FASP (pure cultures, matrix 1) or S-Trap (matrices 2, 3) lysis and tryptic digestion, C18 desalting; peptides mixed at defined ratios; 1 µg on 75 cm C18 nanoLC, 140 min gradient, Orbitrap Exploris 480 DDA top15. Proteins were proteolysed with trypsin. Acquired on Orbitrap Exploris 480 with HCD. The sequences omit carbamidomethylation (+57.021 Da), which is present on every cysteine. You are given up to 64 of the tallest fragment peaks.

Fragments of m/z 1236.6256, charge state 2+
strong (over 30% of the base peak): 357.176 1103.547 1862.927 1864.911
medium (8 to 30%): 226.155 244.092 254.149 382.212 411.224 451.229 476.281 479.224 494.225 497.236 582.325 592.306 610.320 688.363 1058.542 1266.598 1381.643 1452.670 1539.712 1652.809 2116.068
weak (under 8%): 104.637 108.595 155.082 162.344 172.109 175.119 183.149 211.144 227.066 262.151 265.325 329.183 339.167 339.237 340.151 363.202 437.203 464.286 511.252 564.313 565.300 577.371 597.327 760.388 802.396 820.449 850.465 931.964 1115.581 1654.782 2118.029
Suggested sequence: QDIPGVPILSADYPGFNPDLTSR [0.99]
Formula: C111H170N28O36; Intensity explained: 77%; Cleavages seen: 16 of 22; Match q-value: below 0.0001; Protein match: Lipopolysaccharide core galacturonosyltransferase RgtB (rgtB, Q1MJ97); Neutral mass: 2471.237 Da; Order not shown by the fragments: Q1-D2, P4-G5, P7-I8, P14-F16, P18-D19
Assignments: 155.08 PG internal | 175.12 y1 | 183.15 IP-CO internal | 211.14 IP internal | 227.07 b2-NH3 | 244.09 b2 | 254.15 PGV internal | 262.15 y2 | 329.18 a3 | 339.17 b3-H2O | 340.15 b3-NH3 | 357.18 b3 | 363.20 y3 | 437.20 b4-NH3 | 464.29 PGVPI internal | 476.28 y4 | 494.23 b5-NH3 | 511.25 b5 | 577.37 PGVPIL internal | 582.33 a6 | 592.31 b6-H2O | 597.33 PILSAD internal | 610.32 b6 | 688.36 y6 | 802.40 y7 | 820.45 b8 | 931.96 y17++ | 1058.54 y20++ | 1103.55 y10 | 1266.60 y11 | 1381.64 y12 | 1452.67 y13 | 1539.71 y14 | 1652.81 y15 | 1862.93 y17 | 1864.91 b18-NH3 | 2116.07 y20